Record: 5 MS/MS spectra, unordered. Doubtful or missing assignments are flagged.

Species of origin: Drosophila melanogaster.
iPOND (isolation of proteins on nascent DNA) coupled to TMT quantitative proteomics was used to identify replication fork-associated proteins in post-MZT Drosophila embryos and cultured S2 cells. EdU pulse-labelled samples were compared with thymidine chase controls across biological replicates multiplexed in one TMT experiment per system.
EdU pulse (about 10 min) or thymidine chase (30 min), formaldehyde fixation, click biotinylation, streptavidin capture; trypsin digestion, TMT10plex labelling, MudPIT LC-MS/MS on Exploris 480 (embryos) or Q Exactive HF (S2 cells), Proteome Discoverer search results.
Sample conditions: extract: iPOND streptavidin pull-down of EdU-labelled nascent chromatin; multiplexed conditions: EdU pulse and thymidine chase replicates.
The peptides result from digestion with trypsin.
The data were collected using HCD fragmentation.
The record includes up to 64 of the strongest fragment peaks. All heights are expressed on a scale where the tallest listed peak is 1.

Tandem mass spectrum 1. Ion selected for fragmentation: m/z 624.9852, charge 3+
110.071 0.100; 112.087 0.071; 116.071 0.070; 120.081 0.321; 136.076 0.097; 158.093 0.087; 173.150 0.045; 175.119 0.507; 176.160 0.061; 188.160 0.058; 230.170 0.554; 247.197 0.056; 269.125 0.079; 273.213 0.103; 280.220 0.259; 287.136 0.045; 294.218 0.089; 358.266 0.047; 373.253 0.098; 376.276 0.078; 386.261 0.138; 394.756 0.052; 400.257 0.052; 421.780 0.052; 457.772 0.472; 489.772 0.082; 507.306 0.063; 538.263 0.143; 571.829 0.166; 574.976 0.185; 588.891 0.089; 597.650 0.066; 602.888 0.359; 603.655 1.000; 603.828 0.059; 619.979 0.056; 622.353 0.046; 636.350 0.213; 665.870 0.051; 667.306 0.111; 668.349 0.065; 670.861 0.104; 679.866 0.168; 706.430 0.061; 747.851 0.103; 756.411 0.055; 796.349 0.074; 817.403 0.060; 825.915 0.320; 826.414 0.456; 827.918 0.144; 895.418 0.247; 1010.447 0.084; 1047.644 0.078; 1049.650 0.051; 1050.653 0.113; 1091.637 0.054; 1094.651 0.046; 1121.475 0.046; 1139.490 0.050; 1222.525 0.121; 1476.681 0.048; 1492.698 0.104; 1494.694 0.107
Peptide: [TMT6plex]-K[TMT6plex]M[Oxidation]EDVEESFQ[Deamidated]R
ID confidence: 0.99
Elemental formula: C74[13C]8H131N17[15N]2O28S; Intensity explained: 42%; From protein: Pyruvate carboxylase (Pcb, Q0E9E2)
Peak labels:
110.071 0.100 <?>; 112.087 0.071 <imm. R-NH3>; 116.071 0.070 <?>; 120.081 0.321 <imm. F>; 136.076 0.097 <?>; 158.093 0.087 <y1-NH3>; 173.150 0.045 <?>; 175.119 0.507 <y1>; 176.160 0.061 <?>; 188.160 0.058 <?>; 230.170 0.554 <intact tag>; 247.197 0.056 <?>; 269.125 0.079 <?>; 273.213 0.103 <?>; 280.220 0.259 <?>; 287.136 0.045 <y2-NH3>; 294.218 0.089 <b1++>; 358.266 0.047 <?>; 373.253 0.098 <?>; 376.276 0.078 <?>; 386.261 0.138 <?>; 394.756 0.052 <?>; 400.257 0.052 <?>; 421.780 0.052 <?>; 457.772 0.472 <?>; 489.772 0.082 <b4++>; 507.306 0.063 <?>; 538.263 0.143 <y4>; 571.829 0.166 <?>; 574.976 0.185 <?>; 588.891 0.089 <?>; 597.650 0.066 <?>; 602.888 0.359 <?>; 603.655 1.000 <prec-CH4SO+++>; 603.828 0.059 <b6++>; 619.979 0.056 <?>; 622.353 0.046 <?>; 636.350 0.213 <?>; 665.870 0.051 <?>; 667.306 0.111 <y5>; 668.349 0.065 <b7++>; 670.861 0.104 <?>; 679.866 0.168 <?>; 706.430 0.061 <?>; 747.851 0.103 <?>; 756.411 0.055 <?>; 796.349 0.074 <y6>; 817.403 0.060 <?>; 825.915 0.320 <?>; 826.414 0.456 <?>; 827.918 0.144 <?>; 895.418 0.247 <y7>; 1010.447 0.084 <y8>; 1047.644 0.078 <?>; 1049.650 0.051 <?>; 1050.653 0.113 <?>; 1091.637 0.054 <?>; 1094.651 0.046 <?>; 1121.475 0.046 <y9-H2O>; 1139.490 0.050 <y9>; 1222.525 0.121 <y10-CH4SO>; 1476.681 0.048 <?>; 1492.698 0.104 <?>; 1494.694 0.107 <?>

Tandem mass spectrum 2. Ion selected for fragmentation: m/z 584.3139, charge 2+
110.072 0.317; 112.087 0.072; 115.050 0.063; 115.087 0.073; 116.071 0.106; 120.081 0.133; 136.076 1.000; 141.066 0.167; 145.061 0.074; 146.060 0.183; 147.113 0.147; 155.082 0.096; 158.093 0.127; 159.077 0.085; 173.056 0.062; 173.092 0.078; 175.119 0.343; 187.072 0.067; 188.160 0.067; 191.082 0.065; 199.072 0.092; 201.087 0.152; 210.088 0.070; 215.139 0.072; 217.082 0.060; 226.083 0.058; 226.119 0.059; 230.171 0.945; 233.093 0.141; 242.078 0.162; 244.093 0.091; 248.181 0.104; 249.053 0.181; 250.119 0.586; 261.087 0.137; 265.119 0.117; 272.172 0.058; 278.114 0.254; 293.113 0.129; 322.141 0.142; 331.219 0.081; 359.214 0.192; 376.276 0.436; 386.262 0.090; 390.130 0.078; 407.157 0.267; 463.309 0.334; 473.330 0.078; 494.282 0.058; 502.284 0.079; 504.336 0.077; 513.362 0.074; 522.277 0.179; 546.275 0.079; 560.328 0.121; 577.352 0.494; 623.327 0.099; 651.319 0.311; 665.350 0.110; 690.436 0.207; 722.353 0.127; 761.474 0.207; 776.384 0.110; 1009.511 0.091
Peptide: NYEALNSK[TMT6plex]
ID confidence: 0.99
Elemental formula: C48[13C]4H83N12[15N]O17; Intensity explained: 46%
Peak labels:
110.072 0.317 <?>; 112.087 0.072 <?>; 115.050 0.063 <?>; 115.087 0.073 <?>; 116.071 0.106 <?>; 120.081 0.133 <?>; 136.076 1.000 <imm. Y>; 141.066 0.167 <?>; 145.061 0.074 <?>; 146.060 0.183 <?>; 147.113 0.147 <?>; 155.082 0.096 <?>; 158.093 0.127 <?>; 159.077 0.085 <?>; 173.056 0.062 <?>; 173.092 0.078 <?>; 175.119 0.343 <?>; 187.072 0.067 <?>; 188.160 0.067 <?>; 191.082 0.065 <?>; 199.072 0.092 <?>; 201.087 0.152 <?>; 210.088 0.070 <?>; 215.139 0.072 <?>; 217.082 0.060 <?>; 226.083 0.058 <?>; 226.119 0.059 <?>; 230.171 0.945 <intact tag>; 233.093 0.141 <?>; 242.078 0.162 <?>; 244.093 0.091 <?>; 248.181 0.104 <?>; 249.053 0.181 <?>; 250.119 0.586 <a2>; 261.087 0.137 <b2-NH3>; 265.119 0.117 <?>; 272.172 0.058 <?>; 278.114 0.254 <b2>; 293.113 0.129 <?>; 322.141 0.142 <?>; 331.219 0.081 <?>; 359.214 0.192 <?>; 376.276 0.436 <y1>; 386.262 0.090 <?>; 390.130 0.078 <b3-NH3>; 407.157 0.267 <b3>; 463.309 0.334 <y2>; 473.330 0.078 <?>; 494.282 0.058 <?>; 502.284 0.079 <?>; 504.336 0.077 <?>; 513.362 0.074 <?>; 522.277 0.179 <?>; 546.275 0.079 <?>; 560.328 0.121 <y3-NH3>; 577.352 0.494 <y3>; 623.327 0.099 <?>; 651.319 0.311 <?>; 665.350 0.110 <?>; 690.436 0.207 <y4>; 722.353 0.127 <?>; 761.474 0.207 <y5>; 776.384 0.110 <?>; 1009.511 0.091 <?>

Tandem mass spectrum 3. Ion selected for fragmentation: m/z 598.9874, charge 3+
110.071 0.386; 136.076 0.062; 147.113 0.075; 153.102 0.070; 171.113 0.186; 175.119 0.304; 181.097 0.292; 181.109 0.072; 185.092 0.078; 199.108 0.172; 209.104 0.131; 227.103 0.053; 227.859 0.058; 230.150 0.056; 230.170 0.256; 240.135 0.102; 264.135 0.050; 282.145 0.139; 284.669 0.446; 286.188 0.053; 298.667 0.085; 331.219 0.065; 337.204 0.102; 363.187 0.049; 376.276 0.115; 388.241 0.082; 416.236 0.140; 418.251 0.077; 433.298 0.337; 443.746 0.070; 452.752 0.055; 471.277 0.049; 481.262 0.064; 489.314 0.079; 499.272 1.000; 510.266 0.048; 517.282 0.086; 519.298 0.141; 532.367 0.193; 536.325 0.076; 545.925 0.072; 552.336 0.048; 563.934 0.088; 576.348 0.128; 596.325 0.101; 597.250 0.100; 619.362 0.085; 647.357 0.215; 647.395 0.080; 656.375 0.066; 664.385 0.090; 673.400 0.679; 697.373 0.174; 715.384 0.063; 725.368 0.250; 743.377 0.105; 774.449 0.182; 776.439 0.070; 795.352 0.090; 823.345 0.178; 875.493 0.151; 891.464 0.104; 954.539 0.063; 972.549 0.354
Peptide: TSTQK[TMT6plex]EDEDVGK[TMT6plex]
ID confidence: 0.85
Competing matches: something else, probability 0.15
Elemental formula: C69[13C]8H129N17[15N]2O29; Intensity explained: 14%
Peak labels:
110.071 0.386 <?>; 136.076 0.062 <?>; 147.113 0.075 <?>; 153.102 0.070 <?>; 171.113 0.186 <?>; 175.119 0.304 <?>; 181.097 0.292 <?>; 181.109 0.072 <?>; 185.092 0.078 <?>; 199.108 0.172 <?>; 209.104 0.131 <?>; 227.103 0.053 <?>; 227.859 0.058 <?>; 230.150 0.056 <?>; 230.170 0.256 <intact tag>; 240.135 0.102 <?>; 264.135 0.050 <?>; 282.145 0.139 <?>; 284.669 0.446 <?>; 286.188 0.053 <?>; 298.667 0.085 <?>; 331.219 0.065 <?>; 337.204 0.102 <?>; 363.187 0.049 <?>; 376.276 0.115 <y1>; 388.241 0.082 <?>; 416.236 0.140 <?>; 418.251 0.077 <?>; 433.298 0.337 <y2>; 443.746 0.070 <b6-H2O++>; 452.752 0.055 <b6++>; 471.277 0.049 <?>; 481.262 0.064 <?>; 489.314 0.079 <?>; 499.272 1.000 <?>; 510.266 0.048 <b7++>; 517.282 0.086 <?>; 519.298 0.141 <?>; 532.367 0.193 <y3>; 536.325 0.076 <?>; 545.925 0.072 <?>; 552.336 0.048 <?>; 563.934 0.088 <?>; 576.348 0.128 <?>; 596.325 0.101 <?>; 597.250 0.100 <?>; 619.362 0.085 <?>; 647.357 0.215 <?>; 647.395 0.080 <y4>; 656.375 0.066 <?>; 664.385 0.090 <?>; 673.400 0.679 <?>; 697.373 0.174 <?>; 715.384 0.063 <?>; 725.368 0.250 <?>; 743.377 0.105 <?>; 774.449 0.182 <?>; 776.439 0.070 <y5>; 795.352 0.090 <?>; 823.345 0.178 <?>; 875.493 0.151 <?>; 891.464 0.104 <y6>; 954.539 0.063 <?>; 972.549 0.354 <?>

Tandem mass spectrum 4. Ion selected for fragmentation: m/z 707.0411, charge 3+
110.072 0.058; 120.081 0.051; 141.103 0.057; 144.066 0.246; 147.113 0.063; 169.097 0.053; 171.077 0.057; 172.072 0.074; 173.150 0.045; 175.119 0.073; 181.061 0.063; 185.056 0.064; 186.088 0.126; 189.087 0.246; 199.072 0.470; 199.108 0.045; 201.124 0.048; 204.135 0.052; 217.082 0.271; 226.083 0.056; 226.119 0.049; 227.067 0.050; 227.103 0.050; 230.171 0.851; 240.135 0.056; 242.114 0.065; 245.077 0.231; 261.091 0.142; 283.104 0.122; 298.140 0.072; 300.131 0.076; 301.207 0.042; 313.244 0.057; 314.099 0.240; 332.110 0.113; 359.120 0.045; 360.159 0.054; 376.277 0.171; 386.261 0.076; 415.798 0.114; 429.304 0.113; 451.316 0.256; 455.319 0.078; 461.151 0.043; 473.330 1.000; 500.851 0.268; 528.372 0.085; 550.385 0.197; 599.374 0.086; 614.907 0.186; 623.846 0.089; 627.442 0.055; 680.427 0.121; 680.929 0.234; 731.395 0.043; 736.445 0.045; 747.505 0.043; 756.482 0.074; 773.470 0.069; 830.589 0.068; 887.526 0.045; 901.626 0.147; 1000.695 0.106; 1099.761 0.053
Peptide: DTDENGQMEVVAK[TMT6plex]PK[TMT6plex]
ID confidence: 0.99
Elemental formula: C84[13C]8H153N21[15N]2O31S; Intensity explained: 72%; From protein: Recombination repair protein 1 (Rrp1, P27864)
Peak labels:
110.072 0.058 <?>; 120.081 0.051 <?>; 141.103 0.057 <?>; 144.066 0.246 <?>; 147.113 0.063 <?>; 169.097 0.053 <?>; 171.077 0.057 <?>; 172.072 0.074 <internal NG>; 173.150 0.045 <?>; 175.119 0.073 <?>; 181.061 0.063 <?>; 185.056 0.064 <?>; 186.088 0.126 <internal GQ>; 189.087 0.246 <a2>; 199.072 0.470 <b2-H2O>; 199.108 0.045 <?>; 201.124 0.048 <?>; 204.135 0.052 <?>; 217.082 0.271 <b2>; 226.083 0.056 <?>; 226.119 0.049 <?>; 227.067 0.050 <internal DE-H2O>; 227.103 0.050 <?>; 230.171 0.851 <intact tag>; 240.135 0.056 <?>; 242.114 0.065 <?>; 245.077 0.231 <internal DE>; 261.091 0.142 <internal ME>; 283.104 0.122 <?>; 298.140 0.072 <?>; 300.131 0.076 <internal NGQ>; 301.207 0.042 <?>; 313.244 0.057 <?>; 314.099 0.240 <b3-H2O>; 332.110 0.113 <b3>; 359.120 0.045 <internal DEN>; 360.159 0.054 <internal MEV>; 376.277 0.171 <y1>; 386.261 0.076 <?>; 415.798 0.114 <y3++>; 429.304 0.113 <internal AK[TMT6plex]>; 451.316 0.256 <y4++>; 455.319 0.078 <y2-H2O>; 461.151 0.043 <b4>; 473.330 1.000 <y2>; 500.851 0.268 <y5++>; 528.372 0.085 <internal VAK[TMT6plex]>; 550.385 0.197 <y6++>; 599.374 0.086 <?>; 614.907 0.186 <y7++>; 623.846 0.089 <?>; 627.442 0.055 <internal VVAK[TMT6plex]>; 680.427 0.121 <y8++>; 680.929 0.234 <?>; 731.395 0.043 <?>; 736.445 0.045 <?>; 747.505 0.043 <?>; 756.482 0.074 <?>; 773.470 0.069 <?>; 830.589 0.068 <y3>; 887.526 0.045 <?>; 901.626 0.147 <y4>; 1000.695 0.106 <y5>; 1099.761 0.053 <y6>

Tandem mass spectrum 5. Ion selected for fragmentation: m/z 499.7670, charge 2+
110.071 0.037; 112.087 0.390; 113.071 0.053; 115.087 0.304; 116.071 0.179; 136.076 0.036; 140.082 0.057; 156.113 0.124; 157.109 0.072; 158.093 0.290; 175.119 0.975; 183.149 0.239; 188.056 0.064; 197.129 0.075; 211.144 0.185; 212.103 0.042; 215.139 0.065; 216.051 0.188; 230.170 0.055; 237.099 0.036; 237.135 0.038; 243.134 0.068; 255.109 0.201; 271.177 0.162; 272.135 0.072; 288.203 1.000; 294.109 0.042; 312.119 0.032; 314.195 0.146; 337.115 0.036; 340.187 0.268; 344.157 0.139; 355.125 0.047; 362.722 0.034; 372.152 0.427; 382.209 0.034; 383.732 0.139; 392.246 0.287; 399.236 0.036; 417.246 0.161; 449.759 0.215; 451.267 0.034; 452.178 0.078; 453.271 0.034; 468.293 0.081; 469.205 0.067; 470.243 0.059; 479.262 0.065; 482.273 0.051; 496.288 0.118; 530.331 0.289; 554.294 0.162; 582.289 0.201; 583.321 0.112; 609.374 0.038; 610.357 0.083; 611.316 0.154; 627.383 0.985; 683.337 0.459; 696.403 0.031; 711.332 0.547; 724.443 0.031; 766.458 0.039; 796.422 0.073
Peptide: RLM[Oxidation]MYLR
ID confidence: 0.60
Competing matches: RLMM[Oxidation]YLR, probability 0.30
Same sequence; the site is what is uncertain.
From protein: Nucleolar pre-ribosomal-associated protein 1 (Dmel\CG12499, Q9VD07)
Peak labels under the best match:
110.071 0.037 <?>; 112.087 0.390 <imm. R-NH3>; 113.071 0.053 <?>; 115.087 0.304 <?>; 116.071 0.179 <?>; 136.076 0.036 <imm. Y>; 140.082 0.057 <?>; 156.113 0.124 <?>; 157.109 0.072 <y1-H2O>; 158.093 0.290 <y1-NH3>; 175.119 0.975 <y1>; 183.149 0.239 <?>; 188.056 0.064 <?>; 197.129 0.075 <?>; 211.144 0.185 <?>; 212.103 0.042 <?>; 215.139 0.065 <?>; 216.051 0.188 <?>; 230.170 0.055 <?>; 237.099 0.036 <?>; 237.135 0.038 <?>; 243.134 0.068 <?>; 255.109 0.201 <?>; 271.177 0.162 <y2-NH3>; 272.135 0.072 <?>; 288.203 1.000 <y2>; 294.109 0.042 <?>; 312.119 0.032 <?>; 314.195 0.146 <?>; 337.115 0.036 <?>; 340.187 0.268 <?>; 344.157 0.139 <?>; 355.125 0.047 <?>; 362.722 0.034 <?>; 372.152 0.427 <?>; 382.209 0.034 <?>; 383.732 0.139 <?>; 392.246 0.287 <?>; 399.236 0.036 <?>; 417.246 0.161 <?>; 449.759 0.215 <?>; 451.267 0.034 <y3>; 452.178 0.078 <?>; 453.271 0.034 <?>; 468.293 0.081 <?>; 469.205 0.067 <?>; 470.243 0.059 <?>; 479.262 0.065 <?>; 482.273 0.051 <?>; 496.288 0.118 <?>; 530.331 0.289 <?>; 554.294 0.162 <?>; 582.289 0.201 <?>; 583.321 0.112 <?>; 609.374 0.038 <?>; 610.357 0.083 <?>; 611.316 0.154 <?>; 627.383 0.985 <?>; 683.337 0.459 <a5>; 696.403 0.031 <?>; 711.332 0.547 <b5>; 724.443 0.031 <?>; 766.458 0.039 <?>; 796.422 0.073 <?>